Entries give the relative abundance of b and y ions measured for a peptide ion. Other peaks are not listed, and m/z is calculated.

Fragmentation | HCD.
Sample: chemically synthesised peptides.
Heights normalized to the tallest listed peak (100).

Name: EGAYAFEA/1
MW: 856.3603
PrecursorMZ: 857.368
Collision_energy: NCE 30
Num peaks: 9
187.071 17 b2+
219.098 12 y2+
258.108 100 b3+
366.166 19 y3+
421.172 30 b4+
437.203 6 y4+
492.209 41 b5+
639.277 18 b6+
768.320 4 b7+

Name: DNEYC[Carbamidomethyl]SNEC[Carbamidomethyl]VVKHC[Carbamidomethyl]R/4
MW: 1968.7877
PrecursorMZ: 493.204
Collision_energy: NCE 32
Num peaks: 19
175.119 96 y1+
230.077 77 b2+
300.655 13 y4++
335.150 37 y2+
350.190 25 y5++
359.120 59 b3+
399.724 30 y6++
472.209 100 y3+
479.739 64 y7++
483.545 15 y11+++
522.183 17 b4+
544.260 67 y8++
600.303 77 y4+
601.282 80 y9++
644.798 100 y10++
699.372 54 y5+
724.813 32 y11++
798.440 11 y6+
958.471 10 y7+

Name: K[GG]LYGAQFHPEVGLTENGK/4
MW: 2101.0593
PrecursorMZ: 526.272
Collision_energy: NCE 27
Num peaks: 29
147.113 10 y1+
204.134 5 y2+
274.637 15 y5++
318.177 19 y3+
331.179 8 y6++
356.229 23 b2+
429.216 11 b10+++
443.226 6 y12+++
447.220 29 y4+
519.293 12 b3+
522.272 24 y10++
548.267 93 y5+
552.623 5 b14+++
576.314 11 b4+
590.801 6 y11++
643.320 47 b10++
647.351 9 b5+
661.352 12 y6+
664.336 13 y12++
692.854 17 b11++
718.373 22 y7+
721.365 100 b12++
728.365 6 y13++
777.907 19 b13++
792.394 31 y15++
873.926 4 y16++
922.478 4 b7+
1043.537 9 y10+
1059.537 7 b8+

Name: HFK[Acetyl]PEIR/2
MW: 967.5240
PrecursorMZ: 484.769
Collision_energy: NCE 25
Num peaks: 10
175.119 13 y1+
285.135 63 b2+
288.203 81 y2+
416.240 13 y6++
455.240 27 b3+
514.298 59 y4+
681.336 54 b5+
684.404 97 y5+
794.420 7 b6+
831.472 100 y6+

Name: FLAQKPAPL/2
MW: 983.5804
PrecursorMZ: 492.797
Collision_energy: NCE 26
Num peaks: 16
229.155 57 y2+
261.160 69 b2+
300.192 2 y3+
327.203 1 y6++
332.197 10 b3+
362.721 7 y7++
397.245 23 y4+
419.263 9 y8++
427.250 6 b8++
460.255 4 b4+
525.340 16 y5+
588.350 1 b5+
653.398 15 y6+
724.435 100 y7+
756.440 14 b7+
837.519 9 y8+

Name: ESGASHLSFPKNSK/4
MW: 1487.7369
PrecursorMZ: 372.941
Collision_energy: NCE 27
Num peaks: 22
147.113 6 y1+
234.145 5 y2+
287.171 29 y5++
348.188 14 y3+
353.198 18 y9+++
360.706 6 y6++
382.208 48 y10+++
404.222 7 y7++
405.888 32 y11+++
424.895 100 y12+++
453.905 26 y13+++
460.764 18 y8++
476.283 9 y4+
529.293 24 y9++
572.809 39 y10++
573.336 57 y5+
608.328 11 y11++
636.838 14 y12++
682.315 5 b7+
720.404 6 y6+
807.436 16 y7+
920.520 10 y8+

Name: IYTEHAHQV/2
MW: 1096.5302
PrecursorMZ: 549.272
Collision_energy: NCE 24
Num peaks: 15
246.145 15 y2+
277.155 33 b2+
378.202 7 b3+
383.204 13 y3+
411.199 43 y7++
454.241 11 y4+
490.733 60 b8++
492.730 35 y8++
591.300 16 y5+
644.304 7 b5+
715.341 8 b6+
720.342 13 y6+
821.390 100 y7+
852.400 34 b7+
984.453 25 y8+

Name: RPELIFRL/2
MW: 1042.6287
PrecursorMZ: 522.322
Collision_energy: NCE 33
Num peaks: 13
132.102 54 y1+
254.161 16 b2+
383.204 23 b3+
435.271 10 y3+
444.271 14 y7++
456.774 70 b7++
496.288 30 b4+
548.355 21 y4+
609.372 62 b5+
661.440 41 y5+
756.440 42 b6+
790.482 20 y6+
887.535 100 y7+

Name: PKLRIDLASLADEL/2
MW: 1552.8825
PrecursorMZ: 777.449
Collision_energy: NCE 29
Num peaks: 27
132.102 3 y1+
226.155 5 b2+
261.145 7 y2+
376.171 8 y3+
447.209 7 y4+
454.290 6 b8++
495.340 3 b4+
497.806 24 b9++
554.348 40 b10++
560.293 4 y5+
589.866 54 b11++
608.424 3 b5+
647.380 94 b12++
711.901 100 b13++
718.362 2 y7+
723.451 12 b6+
728.922 2 y13++
831.446 1 y8+
836.535 10 b7+
907.572 25 b8+
994.604 17 b9+
1107.688 24 b10+
1178.726 27 b11+
1215.658 1 y11+
1293.753 19 b12+
1328.742 5 y12+
1422.795 4 b13+

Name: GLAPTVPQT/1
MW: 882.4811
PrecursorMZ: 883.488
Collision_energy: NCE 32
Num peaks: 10
171.113 4 b2+
242.150 6 b3+
248.124 6 y2+
339.203 2 b4+
345.177 100 y3+
440.250 3 b5+
444.245 5 y4+
539.319 15 b6+
642.346 10 y6+
713.383 2 y7+